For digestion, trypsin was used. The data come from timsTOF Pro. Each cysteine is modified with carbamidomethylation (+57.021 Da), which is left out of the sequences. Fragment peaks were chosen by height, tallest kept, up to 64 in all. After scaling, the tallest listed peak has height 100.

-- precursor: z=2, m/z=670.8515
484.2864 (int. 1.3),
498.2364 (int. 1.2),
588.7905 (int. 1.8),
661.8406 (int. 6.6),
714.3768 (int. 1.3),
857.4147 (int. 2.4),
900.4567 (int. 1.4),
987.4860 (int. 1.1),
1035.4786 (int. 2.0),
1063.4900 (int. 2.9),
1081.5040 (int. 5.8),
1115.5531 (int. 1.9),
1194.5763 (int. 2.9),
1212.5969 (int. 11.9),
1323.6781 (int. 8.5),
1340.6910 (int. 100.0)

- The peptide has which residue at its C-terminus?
  Lysine, written K.

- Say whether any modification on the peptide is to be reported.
  None to report.

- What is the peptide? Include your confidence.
  KPGASWTEHSIK (99%)

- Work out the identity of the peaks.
  484.2864 [y4], 588.7905 [b11-H2O^2], 661.8406 [prec-H2O^2], 714.3768 [y6], 857.4147 [b8], 900.4567 [y7], 987.4860 [y8], 1063.4900 [b10-H2O], 1081.5040 [b10], 1115.5531 [y10], 1212.5969 [y11], 1340.6910 [prec]